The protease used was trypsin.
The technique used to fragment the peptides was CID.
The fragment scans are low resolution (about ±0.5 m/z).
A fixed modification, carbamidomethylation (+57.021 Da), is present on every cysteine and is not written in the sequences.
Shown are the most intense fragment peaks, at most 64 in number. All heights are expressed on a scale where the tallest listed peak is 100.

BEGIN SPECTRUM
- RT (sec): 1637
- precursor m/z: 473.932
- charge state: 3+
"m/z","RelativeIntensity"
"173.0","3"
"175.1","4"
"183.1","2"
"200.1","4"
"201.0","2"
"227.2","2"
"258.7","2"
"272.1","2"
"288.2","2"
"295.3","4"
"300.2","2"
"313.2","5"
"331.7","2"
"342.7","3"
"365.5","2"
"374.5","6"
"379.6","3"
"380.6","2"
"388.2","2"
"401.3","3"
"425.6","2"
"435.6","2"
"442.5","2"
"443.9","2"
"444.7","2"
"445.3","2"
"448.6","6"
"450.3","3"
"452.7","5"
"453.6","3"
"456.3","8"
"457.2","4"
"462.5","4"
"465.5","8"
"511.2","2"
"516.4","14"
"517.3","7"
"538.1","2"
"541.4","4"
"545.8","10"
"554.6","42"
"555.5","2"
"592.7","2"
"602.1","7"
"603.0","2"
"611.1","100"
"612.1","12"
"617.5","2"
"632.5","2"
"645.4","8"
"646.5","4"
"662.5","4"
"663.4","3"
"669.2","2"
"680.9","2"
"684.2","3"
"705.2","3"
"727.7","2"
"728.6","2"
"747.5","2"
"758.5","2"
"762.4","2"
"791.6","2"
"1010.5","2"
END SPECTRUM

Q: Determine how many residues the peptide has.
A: It contains 12 residues.

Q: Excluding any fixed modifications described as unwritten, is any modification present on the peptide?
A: No.

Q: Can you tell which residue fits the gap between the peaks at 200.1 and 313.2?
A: Gap of 113.1 observed, consistent with residue mass 113.1 for leucine or isoleucine (L/I).

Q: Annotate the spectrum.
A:
y1: 175.1
b2: 200.1
b3-H2O: 295.3
b3: 313.2
b7++: 388.2
y3-H2O: 401.3
y7++: 448.6
y4: 516.4
y9++: 554.6
y10++: 611.1
y5: 645.4
y5 13C: 646.5
b6: 662.5
y6: 758.5

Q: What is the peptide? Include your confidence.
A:
* AKLPDHIEPMIR (confidence 99%)

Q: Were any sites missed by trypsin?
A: Total missed: 1 (after K2).

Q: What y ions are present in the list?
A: y1, y4, y5, y6, y7, y9 and y10.

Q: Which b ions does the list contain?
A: b2, b3, b6 and b7.

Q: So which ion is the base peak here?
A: The peak at m/z 611.1 belongs to y10++, i.e. the last 10 residues (LPDHIEPMIR), charge 2+.